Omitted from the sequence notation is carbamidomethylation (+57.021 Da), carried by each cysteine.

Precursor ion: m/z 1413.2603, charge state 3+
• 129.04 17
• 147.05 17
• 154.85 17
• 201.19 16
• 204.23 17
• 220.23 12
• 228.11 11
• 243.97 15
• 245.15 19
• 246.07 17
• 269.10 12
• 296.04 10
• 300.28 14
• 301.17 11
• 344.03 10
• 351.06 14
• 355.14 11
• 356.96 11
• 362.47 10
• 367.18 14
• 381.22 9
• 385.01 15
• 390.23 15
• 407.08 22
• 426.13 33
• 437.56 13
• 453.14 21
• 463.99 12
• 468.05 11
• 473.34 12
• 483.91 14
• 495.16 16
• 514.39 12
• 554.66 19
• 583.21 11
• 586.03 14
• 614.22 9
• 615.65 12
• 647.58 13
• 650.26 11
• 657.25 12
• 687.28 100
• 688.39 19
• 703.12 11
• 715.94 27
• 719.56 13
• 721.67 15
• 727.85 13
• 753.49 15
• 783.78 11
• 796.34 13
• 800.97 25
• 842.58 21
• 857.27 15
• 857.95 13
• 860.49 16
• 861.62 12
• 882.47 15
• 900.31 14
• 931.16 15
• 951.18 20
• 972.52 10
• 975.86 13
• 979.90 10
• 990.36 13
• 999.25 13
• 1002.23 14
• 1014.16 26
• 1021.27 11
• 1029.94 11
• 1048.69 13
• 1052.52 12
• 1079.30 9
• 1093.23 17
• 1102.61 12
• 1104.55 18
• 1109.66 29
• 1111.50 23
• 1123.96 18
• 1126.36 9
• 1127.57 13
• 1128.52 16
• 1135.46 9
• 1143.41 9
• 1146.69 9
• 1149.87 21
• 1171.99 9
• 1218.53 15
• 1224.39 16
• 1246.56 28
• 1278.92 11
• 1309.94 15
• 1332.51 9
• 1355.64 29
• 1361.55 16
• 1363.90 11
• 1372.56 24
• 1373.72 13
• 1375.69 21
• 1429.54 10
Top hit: AEVVDKLDEEES(+79.97)EDSYEQDYADPEPGNDEGSNENIVK
Probability correct: 40%
Next best: AEVVDKLDEEESEDS(+79.97)YEQDYADPEPGNDEGSNENIVK, probability 35%; AEVVDKLDEEESEDSY(+79.97)EQDYADPEPGNDEGSNENIVK, probability 5%; AEVVDKLDEEESEDSYEQDY(+79.97)ADPEPGNDEGSNENIVK, probability 5%
The site of the modification is ambiguous.
Interpreted peaks (top candidate): y1 147.05, y2 246.07, y4 473.34, y8 860.49, y10 1104.55, y11 1218.53, y13 1372.56, y13^2 687.28, b10 1128.52, y1-H2O 129.04, y2-H2O 228.11, b10-NH3 1111.50, y13+i 1373.72

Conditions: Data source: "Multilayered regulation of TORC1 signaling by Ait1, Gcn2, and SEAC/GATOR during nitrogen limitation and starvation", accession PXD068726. The analysed material came from Saccharomyces cerevisiae. Cleaved with trypsin. Instrument = Orbitrap Fusion Lumos. Expect fragment mass errors of up to 0.5 m/z.